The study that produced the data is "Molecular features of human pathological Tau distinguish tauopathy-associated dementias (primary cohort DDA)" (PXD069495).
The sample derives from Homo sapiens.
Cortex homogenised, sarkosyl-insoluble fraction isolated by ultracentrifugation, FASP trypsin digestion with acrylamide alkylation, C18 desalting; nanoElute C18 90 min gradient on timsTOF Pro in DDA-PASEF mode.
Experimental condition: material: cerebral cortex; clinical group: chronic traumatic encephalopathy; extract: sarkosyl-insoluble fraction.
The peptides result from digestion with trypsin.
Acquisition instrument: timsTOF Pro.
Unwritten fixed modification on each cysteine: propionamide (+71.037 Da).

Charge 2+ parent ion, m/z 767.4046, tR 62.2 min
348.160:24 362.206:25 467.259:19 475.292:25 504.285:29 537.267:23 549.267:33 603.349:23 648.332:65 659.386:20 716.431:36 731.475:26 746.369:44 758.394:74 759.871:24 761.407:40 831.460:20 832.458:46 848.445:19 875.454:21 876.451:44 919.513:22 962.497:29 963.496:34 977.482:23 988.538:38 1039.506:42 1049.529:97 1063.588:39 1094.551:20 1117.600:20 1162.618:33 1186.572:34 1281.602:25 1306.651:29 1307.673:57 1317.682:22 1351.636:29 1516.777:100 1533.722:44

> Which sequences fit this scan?
1. QVGSISMDLQLTNK [99%]

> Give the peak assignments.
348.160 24 ?
362.206 25 y3
467.259 19 b5-18
475.292 25 y4
504.285 29 ?
537.267 23 ?
549.267 33 ?
603.349 23 y5
648.332 65 ?
659.386 20 ?
716.431 36 y6
731.475 26 ?
746.369 44 ?
758.394 74 prec-18^2
759.871 24 ?
761.407 40 ?
831.460 20 y7
832.458 46 ?
848.445 19 ?
875.454 21 ?
876.451 44 ?
919.513 22 ?
962.497 29 y8
963.496 34 y8 isotope
977.482 23 ?
988.538 38 ?
1039.506 42 ?
1049.529 97 y9
1063.588 39 ?
1094.551 20 ?
1117.600 20 ?
1162.618 33 y10
1186.572 34 ?
1281.602 25 ?
1306.651 29 y12
1307.673 57 ?
1317.682 22 ?
1351.636 29 ?
1516.777 100 ?
1533.722 44 ?

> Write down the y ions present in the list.
y3, y4, y5, y6, y7, y8, y9, y10 and y12.

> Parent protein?
AP-1 complex subunit beta-1 (AP1B1, Q10567), residues 741 to 754.

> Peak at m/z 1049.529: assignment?
The ion y9 accounts for m/z 1049.529: the last 9 residues (SMDLQLTNK), charge 1+.